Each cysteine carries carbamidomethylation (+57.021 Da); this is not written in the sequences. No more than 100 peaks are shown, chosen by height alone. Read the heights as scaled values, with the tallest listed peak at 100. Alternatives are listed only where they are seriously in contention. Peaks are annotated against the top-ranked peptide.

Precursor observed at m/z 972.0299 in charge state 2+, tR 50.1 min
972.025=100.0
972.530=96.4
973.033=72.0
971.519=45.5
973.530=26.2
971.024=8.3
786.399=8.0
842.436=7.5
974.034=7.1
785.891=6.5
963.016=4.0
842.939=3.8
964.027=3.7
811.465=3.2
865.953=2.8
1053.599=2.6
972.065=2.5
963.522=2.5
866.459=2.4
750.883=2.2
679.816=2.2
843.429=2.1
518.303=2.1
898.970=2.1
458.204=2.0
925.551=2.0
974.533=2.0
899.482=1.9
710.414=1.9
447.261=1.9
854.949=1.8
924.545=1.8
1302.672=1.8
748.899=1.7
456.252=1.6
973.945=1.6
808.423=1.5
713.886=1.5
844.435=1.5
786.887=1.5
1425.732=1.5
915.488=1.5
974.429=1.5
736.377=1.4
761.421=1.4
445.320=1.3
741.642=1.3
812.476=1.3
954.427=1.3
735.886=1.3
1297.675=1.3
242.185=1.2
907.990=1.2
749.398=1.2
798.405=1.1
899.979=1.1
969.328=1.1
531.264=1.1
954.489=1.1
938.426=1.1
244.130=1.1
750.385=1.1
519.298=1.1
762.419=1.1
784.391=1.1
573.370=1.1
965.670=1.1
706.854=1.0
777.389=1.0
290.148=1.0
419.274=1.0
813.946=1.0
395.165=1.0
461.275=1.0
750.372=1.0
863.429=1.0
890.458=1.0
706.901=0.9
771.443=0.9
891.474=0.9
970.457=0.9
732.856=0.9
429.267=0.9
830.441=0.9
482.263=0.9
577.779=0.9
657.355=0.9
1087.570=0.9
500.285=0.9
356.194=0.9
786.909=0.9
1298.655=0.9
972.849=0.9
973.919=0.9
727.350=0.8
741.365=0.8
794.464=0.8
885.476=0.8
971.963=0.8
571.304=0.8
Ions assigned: nothing assigned
Candidate peptides: no reliable match

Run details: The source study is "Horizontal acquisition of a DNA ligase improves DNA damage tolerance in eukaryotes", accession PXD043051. The sample was obtained from Adineta vaga. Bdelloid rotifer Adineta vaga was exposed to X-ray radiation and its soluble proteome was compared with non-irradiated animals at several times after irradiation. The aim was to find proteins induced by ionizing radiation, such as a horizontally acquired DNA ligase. Conditions of this sample: material: whole animal soluble protein extract. The peptides come from proteins digested with trypsin. The data come from timsTOF Pro.